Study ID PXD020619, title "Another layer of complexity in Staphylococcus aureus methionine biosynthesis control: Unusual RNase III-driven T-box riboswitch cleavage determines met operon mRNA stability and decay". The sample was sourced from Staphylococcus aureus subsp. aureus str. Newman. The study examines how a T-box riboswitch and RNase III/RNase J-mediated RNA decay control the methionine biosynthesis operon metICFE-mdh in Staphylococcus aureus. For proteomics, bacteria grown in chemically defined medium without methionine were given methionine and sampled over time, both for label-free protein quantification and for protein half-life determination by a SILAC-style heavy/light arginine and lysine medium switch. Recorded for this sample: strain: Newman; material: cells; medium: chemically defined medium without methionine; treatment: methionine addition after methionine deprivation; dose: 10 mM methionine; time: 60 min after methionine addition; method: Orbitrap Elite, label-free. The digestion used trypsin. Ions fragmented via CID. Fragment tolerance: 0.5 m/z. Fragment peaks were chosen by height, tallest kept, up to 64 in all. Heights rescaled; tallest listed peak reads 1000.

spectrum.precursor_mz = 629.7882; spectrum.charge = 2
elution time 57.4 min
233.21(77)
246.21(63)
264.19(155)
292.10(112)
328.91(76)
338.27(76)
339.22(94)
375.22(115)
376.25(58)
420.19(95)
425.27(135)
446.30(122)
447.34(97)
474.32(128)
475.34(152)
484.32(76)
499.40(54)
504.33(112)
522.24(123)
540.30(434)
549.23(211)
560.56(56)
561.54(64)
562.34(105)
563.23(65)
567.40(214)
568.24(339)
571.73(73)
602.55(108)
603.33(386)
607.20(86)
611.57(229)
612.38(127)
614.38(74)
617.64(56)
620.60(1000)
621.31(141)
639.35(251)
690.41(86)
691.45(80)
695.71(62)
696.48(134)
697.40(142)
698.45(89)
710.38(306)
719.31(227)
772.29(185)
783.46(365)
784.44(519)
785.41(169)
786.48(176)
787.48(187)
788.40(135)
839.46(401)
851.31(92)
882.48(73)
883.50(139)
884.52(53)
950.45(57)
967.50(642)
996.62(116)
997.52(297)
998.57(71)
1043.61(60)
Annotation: 620.60 (parent-18(2+)), 967.50 (y8), 540.30 (y4), 839.46 (y7), 603.33 (b5-17), 710.38 (y6), 639.35 (y5), 719.31 (b6), 549.23 (b4), 264.19 (a2), 425.27 (y3), 522.24 (y4-18), 292.10 (b2), 420.19 (b3), 484.32 (y8(2+)), 338.27 (y2), 950.45 (y8-17)
Peptide call: [Carbamidomethyl]-SFQEAVDSYR
Chance of being right: 0.70
Precursor neutral mass: 1257.562 Da